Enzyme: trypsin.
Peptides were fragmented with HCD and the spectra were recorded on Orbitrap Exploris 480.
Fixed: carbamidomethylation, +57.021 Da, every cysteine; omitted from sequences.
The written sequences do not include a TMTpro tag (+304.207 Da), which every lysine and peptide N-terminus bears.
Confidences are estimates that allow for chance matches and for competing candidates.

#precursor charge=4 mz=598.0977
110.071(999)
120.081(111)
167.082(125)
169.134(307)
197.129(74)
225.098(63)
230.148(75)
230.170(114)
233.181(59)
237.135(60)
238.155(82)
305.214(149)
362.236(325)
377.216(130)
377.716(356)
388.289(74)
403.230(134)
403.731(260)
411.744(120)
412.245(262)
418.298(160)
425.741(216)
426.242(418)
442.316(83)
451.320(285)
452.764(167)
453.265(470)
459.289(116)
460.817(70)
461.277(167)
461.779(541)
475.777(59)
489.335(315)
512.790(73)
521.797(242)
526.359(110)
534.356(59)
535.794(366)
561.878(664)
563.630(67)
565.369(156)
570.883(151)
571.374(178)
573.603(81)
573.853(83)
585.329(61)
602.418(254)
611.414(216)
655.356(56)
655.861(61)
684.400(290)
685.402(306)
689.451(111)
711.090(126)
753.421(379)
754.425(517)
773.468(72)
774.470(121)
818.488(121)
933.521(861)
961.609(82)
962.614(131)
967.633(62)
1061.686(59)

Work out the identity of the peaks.
110.07 imm(H), 305.21 intact tag, 418.30 b1, 442.32 y2^2+, 451.32 y1, 489.34 b2, 526.36 y4-H3PO4^2+, 535.79 b7^2+, 561.88 y5-H3PO4^2+, 573.60 parent-H3PO4^4+, 573.85 parent-H3PO4^4+ isotope, 585.33 b8^2+, 602.42 b3, 611.41 y6-H3PO4^2+, 655.36 b10-H3PO4^2+, 655.86 b10-H3PO4^2+ isotope, 689.45 b4, 818.49 b5, 933.52 b6

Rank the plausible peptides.
LAISEDHVAS[Phospho]VKK (very high)

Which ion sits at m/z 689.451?
The identity of the m/z 689.451 peak is b4: the first 4 residues (LAIS), charge 1+.

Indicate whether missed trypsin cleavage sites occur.
1, C-terminal to K12.